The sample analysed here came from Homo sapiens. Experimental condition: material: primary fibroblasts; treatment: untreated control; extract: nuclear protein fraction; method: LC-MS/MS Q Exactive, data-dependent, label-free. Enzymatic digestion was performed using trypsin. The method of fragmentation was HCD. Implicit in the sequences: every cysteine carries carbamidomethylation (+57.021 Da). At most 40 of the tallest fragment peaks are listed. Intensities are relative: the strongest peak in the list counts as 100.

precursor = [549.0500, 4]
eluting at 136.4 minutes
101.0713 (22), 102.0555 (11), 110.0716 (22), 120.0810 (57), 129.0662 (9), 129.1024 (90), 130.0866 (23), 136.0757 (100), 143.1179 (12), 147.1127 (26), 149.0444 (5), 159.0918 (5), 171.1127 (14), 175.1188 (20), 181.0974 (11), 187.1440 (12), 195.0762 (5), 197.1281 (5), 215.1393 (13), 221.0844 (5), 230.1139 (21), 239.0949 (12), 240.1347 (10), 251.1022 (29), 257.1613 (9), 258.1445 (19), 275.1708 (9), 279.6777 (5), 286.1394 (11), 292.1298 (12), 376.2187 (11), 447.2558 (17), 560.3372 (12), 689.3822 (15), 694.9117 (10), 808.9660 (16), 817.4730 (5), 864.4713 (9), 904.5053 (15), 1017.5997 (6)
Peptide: LGDYQTQLEKLSKEIATQK (99%)
PTMs: none; Precursor error: +0.9 ppm; Matched intensity: 67%; Stretches of unproven order: L1-G2, Y4-Q5, T6-K10
Peak identities:
136.0757: Imm-Y
129.1024: y_1-H2O
147.1127: y_1
130.0866: y_1-NH3
101.0713: Imm-Q
230.1139: int(QT)
258.1445: a_3
447.2558: y_4
808.9660: y_14++
689.3822: y_6
904.5053: y_8
171.1127: b_2
143.1179: a_2
560.3372: y_5
292.1298: int(YQ)
376.2187: y_3
286.1394: b_3
102.0555: Imm-E
275.1708: y_2
257.1613: y_2-H2O
864.4713: y_15-NH3++
1017.5997: y_9
817.4730: y_7